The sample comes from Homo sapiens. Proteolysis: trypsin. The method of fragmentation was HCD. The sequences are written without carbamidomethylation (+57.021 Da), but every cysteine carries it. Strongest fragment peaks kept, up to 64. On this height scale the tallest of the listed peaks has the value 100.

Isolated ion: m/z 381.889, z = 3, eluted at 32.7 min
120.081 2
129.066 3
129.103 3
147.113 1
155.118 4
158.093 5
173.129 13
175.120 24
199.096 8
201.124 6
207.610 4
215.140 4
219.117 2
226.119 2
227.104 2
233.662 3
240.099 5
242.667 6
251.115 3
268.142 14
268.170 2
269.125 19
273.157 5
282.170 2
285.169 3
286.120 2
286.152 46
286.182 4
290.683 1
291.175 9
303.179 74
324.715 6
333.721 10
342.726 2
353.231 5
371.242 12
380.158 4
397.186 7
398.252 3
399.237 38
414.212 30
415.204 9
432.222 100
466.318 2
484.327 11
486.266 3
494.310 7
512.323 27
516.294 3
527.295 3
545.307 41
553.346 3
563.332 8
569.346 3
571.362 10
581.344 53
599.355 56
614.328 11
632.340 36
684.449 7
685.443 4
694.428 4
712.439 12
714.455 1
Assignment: ERILSLEQR
Posterior probability: 0.99
Elemental formula: C48H86N16O16
Monoisotopic mass: 1142.6408 Da
Neutral mass: 1142.645 Da
Stretches of unproven order: E1-R2
Assignments:
y3 432.222
y2 303.179
b5 599.355
b5-H2O 581.344
b2 286.152
y4 545.307
b3 399.237
y5 632.340
y3-H2O 414.212
b4 512.323
y1 175.120
b2-NH3 269.125
b2-H2O 268.142
int. LS-CO 173.129
a3 371.242
b6 712.439
y5-H2O 614.328
a4 484.327
a5 571.362
b5-H2O++ 291.175
a6 684.449
b4-H2O 494.310
int. LS 201.124
y1-NH3 158.093
y4++ 273.157
b6-H2O 694.428
y3-H2O++ 207.610
y2-H2O 285.169
y4-H2O 527.295